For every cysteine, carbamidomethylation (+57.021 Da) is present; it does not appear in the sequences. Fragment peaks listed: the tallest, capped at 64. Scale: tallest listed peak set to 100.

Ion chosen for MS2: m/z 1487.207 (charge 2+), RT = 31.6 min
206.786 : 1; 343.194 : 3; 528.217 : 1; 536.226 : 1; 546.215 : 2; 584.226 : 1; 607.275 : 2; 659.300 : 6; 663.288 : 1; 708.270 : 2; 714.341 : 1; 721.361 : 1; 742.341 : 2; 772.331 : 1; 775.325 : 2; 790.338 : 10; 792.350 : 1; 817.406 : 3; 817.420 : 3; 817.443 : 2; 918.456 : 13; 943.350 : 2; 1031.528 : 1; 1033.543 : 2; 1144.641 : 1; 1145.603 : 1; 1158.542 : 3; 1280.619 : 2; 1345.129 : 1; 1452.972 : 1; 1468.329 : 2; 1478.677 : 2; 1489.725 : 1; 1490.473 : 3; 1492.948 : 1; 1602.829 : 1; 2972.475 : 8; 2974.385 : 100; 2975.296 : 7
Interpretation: EGVEMIMPGDNAELDVELITPIAMEEK (90%)
Chemical formula: C127H209N29O46S3
Theoretical neutral mass: 2972.4069 Da
Intensity explained: 23%
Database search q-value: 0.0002
Taxon: Caulobacter vibrioides
Residues the ladder does not order: E1-M5, P8-E17, P21-I22, M24-K27
Explained peaks: 918.456 y8 | 790.338 b7 | 659.300 b6 | 817.406 y7 | 1478.677 precursor-NH3 2+ | 546.215 b5 | 607.275 y5 | 584.226 int. PGDNAE | 1031.528 y9 | 772.331 b7-H2O | 536.226 y4 | 528.217 b5-H2O | 1144.641 y10

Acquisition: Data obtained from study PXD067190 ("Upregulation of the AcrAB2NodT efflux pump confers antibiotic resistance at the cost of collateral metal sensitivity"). Species sampled: Caulobacter vibrioides. Sample conditions: material: whole cells (total protein fraction). Proteins were digested with trypsin. The mass spectrometer was timsTOF Pro.